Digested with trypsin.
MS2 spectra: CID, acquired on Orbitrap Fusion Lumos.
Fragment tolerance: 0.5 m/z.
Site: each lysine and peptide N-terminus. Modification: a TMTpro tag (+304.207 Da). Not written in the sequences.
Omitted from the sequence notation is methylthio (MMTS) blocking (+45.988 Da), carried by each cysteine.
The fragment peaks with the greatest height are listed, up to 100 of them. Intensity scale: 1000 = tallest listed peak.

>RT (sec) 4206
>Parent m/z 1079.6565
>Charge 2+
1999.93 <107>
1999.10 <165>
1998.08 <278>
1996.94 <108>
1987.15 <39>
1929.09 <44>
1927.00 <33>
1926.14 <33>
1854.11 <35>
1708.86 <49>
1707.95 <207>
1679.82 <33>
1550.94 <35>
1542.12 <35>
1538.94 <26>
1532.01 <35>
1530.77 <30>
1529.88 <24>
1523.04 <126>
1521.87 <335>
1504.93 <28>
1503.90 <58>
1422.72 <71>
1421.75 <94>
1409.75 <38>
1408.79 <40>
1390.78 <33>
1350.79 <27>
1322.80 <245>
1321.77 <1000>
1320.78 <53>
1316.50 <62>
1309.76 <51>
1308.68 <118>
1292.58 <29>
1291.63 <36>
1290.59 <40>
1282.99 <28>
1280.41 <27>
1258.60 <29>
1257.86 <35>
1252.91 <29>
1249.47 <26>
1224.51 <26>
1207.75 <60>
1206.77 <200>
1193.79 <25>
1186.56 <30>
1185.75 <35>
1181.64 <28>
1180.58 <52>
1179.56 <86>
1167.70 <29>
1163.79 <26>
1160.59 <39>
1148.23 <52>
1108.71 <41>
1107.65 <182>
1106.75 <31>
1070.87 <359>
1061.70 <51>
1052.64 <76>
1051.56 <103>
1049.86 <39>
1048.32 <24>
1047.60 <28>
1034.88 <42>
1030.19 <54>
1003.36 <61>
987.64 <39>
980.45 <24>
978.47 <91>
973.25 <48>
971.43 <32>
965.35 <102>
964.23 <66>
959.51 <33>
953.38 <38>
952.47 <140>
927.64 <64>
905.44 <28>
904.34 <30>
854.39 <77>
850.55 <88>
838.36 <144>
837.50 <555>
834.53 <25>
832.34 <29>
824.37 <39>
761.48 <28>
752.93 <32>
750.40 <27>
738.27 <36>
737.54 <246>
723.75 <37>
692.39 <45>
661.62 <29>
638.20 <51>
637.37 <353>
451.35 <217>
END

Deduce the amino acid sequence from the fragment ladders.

From precursor m/z 1079.6565 and charge 2+, the neutral mass comes to 2157.298 Da.

Starting from water plus a proton (19.018), the y series reads from the C-terminus:
y1 451.35: +432.33 = K(+304.21)
y2 637.37: +186.02 = W
y3 750.40: +113.03 = L/I
y4 837.50: +87.10 = S
y5 952.47: +114.97 = D
y6 1051.56: +99.09 = V
y8 1308.68: +257.12 = a gap (could be A + W, or E + Q, or R + T, in either order)
y9 1421.75: +113.07 = L/I
Spacing between the final y ion and MH+: 736.56 = K(+304.21) with the terminal +304.21

b series, N-terminal end first, starting from the mass of a proton (1.007):
b1 737.54: +736.53 = K(+304.21) with the terminal +304.21
b2 850.55: +113.01 = L/I
b3 978.47: +127.92 = Q
b4 1107.65: +129.18 = E
b5 1206.77: +99.12 = V
b6 1321.77: +115.00 = D
b7 1408.79: +87.02 = S
b8 1521.87: +113.08 = L/I
b9 1707.95: +186.08 = W
Last b ion to whole peptide (MH+, less water): 432.35 = K(+304.21)

Match: KLQEVDSLWK, calculated mass 2157.298 Da. The masses do not tell L from I, so that choice is not read from the ladders.

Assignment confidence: 99%
Labelled peaks: y(1)+ at 451.35; y(2)+ at 637.37; y(2)+ M+1 at 638.20; b(1)+ at 737.54; y(3)+ at 750.40; y(4)+ at 837.50; y(4)+ M+1 at 838.36; b(2)+ at 850.55; y(5)+ at 952.47; y(5)+ M+1 at 953.38; b(3)+ at 978.47; y(6)+ at 1051.56; y(6)+ M+1 at 1052.64; parent-H2O++ at 1070.87; b(4)+ at 1107.65; b(4)+ M+1 at 1108.71; b(5)+ at 1206.77; b(5)+ M+1 at 1207.75; y(8)-H2O+ at 1290.59; y(8)+ at 1308.68; y(8)+ M+1 at 1309.76; b(6)+ at 1321.77; b(6)+ M+1 at 1322.80; b(7)-H2O+ at 1390.78; b(7)+ at 1408.79; b(7)+ M+1 at 1409.75; y(9)+ at 1421.75; y(9)+ M+1 at 1422.72; b(8)-H2O+ at 1503.90; b(8)+ at 1521.87; b(8)+ M+1 at 1523.04; b(9)+ at 1707.95; b(9)+ M+1 at 1708.86